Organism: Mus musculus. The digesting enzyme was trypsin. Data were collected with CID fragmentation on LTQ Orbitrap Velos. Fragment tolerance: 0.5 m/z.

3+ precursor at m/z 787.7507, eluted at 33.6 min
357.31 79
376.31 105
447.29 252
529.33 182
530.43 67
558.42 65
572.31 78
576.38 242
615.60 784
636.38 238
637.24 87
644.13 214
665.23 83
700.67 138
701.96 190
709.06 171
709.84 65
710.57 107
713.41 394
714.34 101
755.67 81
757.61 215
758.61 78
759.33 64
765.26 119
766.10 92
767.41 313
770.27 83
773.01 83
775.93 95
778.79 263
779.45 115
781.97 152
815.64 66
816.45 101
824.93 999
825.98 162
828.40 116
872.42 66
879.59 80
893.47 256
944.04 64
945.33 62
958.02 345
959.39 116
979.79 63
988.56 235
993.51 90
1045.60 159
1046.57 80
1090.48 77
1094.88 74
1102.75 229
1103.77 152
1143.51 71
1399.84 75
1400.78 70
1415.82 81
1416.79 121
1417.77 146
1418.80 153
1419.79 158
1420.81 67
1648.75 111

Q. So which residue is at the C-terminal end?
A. Lysine, written K.

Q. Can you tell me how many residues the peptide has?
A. 16 residues long.

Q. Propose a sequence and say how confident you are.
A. [+229.1629]-RPFSQGLQQMMDHEAK[+229.1629]
Assignment confidence: 99%

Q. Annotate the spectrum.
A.
mz,ion
824.93,b12 2+
713.41,y4
958.02,b14 2+
767.41,b11 2+
893.47,b13 2+
447.29,y2
576.38,y3
636.38,b9 2+
988.56,y15 2+
701.96,b10 2+
781.97,precursor-H2O 3+
828.40,y5
959.39,y6
1648.75,b12
376.31,y1
714.34,y4 isotope
993.51,b15 2+
357.31,y4 2+
1090.48,y7
1143.51,b8
558.42,y3-H2O

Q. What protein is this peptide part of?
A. Mitochondrial inner membrane m-AAA protease component paraplegin (Spg7, Q3ULF4), residues 689 to 704.

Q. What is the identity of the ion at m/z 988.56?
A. What appears at m/z 988.56 is y15 2+, namely the last 15 residues (PFSQGLQQMMDHEAK), charge 2+.